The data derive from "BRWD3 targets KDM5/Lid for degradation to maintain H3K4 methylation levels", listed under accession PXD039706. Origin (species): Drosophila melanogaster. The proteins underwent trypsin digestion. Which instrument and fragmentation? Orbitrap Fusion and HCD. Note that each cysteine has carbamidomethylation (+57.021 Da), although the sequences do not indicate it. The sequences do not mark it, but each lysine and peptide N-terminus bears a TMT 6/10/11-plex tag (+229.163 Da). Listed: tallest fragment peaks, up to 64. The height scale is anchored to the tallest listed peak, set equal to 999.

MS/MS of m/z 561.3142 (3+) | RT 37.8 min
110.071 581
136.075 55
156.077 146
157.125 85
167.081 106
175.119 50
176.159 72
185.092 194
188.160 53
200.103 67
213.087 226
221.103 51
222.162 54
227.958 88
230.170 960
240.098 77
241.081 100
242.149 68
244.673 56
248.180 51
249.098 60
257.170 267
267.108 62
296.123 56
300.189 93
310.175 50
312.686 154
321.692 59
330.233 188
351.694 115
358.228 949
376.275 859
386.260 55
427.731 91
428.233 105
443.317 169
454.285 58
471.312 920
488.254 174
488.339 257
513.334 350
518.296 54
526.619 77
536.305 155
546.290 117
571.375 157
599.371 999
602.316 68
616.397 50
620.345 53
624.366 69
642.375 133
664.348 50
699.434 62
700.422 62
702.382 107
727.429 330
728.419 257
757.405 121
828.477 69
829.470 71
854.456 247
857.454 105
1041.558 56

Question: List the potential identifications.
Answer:
1. QLQQTPDEHK	99%

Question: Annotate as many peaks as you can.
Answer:
| m/z | ion |
|---|---|
| 376.275 | y1 +K |
| 513.334 | y2 +H |
| 257.170 | y2++ |
| 642.375 | y3 +E |
| 321.692 | y3++ |
| 757.405 | y4 +D |
| 854.456 | y5 +P |
| 427.731 | y5++ |
| 358.228 | b1 +Q |
| 471.312 | b2 +L |
| 599.371 | b3 +Q |
| 727.429 | b4 +Q |
| 828.477 | b5 +T |
| 624.366 | y3-H2O |
| 312.686 | y3-H2O++ |
| 454.285 | b2-NH3 |
| 330.233 | a1 |
| 443.317 | a2 |
| 571.375 | a3 |
| 699.434 | a4 |
| 185.092 | int PD-CO |
| 213.087 | int PD |
| 242.149 | int LQ |
| 249.098 | int EH-H2O |
| 267.108 | int EH |
| 110.071 | H immonium |
| 230.170 | whole tag |

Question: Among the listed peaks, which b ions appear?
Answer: b1, b2, b3, b4 and b5.